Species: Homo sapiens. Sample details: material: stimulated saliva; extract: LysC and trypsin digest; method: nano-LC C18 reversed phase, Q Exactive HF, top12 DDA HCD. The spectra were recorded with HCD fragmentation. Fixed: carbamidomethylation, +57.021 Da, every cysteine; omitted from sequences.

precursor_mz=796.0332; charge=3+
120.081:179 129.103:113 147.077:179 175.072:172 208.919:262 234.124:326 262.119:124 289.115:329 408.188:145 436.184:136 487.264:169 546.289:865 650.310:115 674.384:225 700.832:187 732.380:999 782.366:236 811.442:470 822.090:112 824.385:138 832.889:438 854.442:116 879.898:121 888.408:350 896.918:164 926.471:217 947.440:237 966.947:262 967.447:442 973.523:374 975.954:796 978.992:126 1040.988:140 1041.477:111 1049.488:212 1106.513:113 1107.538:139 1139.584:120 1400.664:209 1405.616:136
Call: SSNFGTQTYTCNVDHKPSNTK
Reliability: 99%
PTMs: only the fixed ones
Error: +5.1 ppm
Cleavages seen: 14 of 20
Source protein: Immunoglobulin heavy constant gamma 2 (IGHG2, P01859)
Peak annotations:
120.081 179 immonium F
129.103 113 y1-H2O
147.077 179 a2
175.072 172 b2
208.919 262 ?
234.124 326 internal-NF-CO
262.119 124 internal-NF
289.115 329 b3
408.188 145 a4
436.184 136 b4
487.264 169 ?
546.289 865 y5
650.310 115 y11++
674.384 225 y6
700.832 187 y12++
732.380 999 ?
782.366 236 y13++
811.442 470 y7
822.090 112 ?
824.385 138 ?
832.889 438 y14++
854.442 116 ?
879.898 121 ?
888.408 350 y15-NH3++
896.918 164 y15++
926.471 217 y8
947.440 237 y16++
966.947 262 y17-H2O++
967.447 442 y17-NH3++
973.523 374 ?
975.954 796 y17++
978.992 126 ?
1040.988 140 ?
1041.477 111 ?
1049.488 212 y18++
1106.513 113 y19++
1107.538 139 ?
1139.584 120 y10
1400.664 209 y12
1405.616 136 ?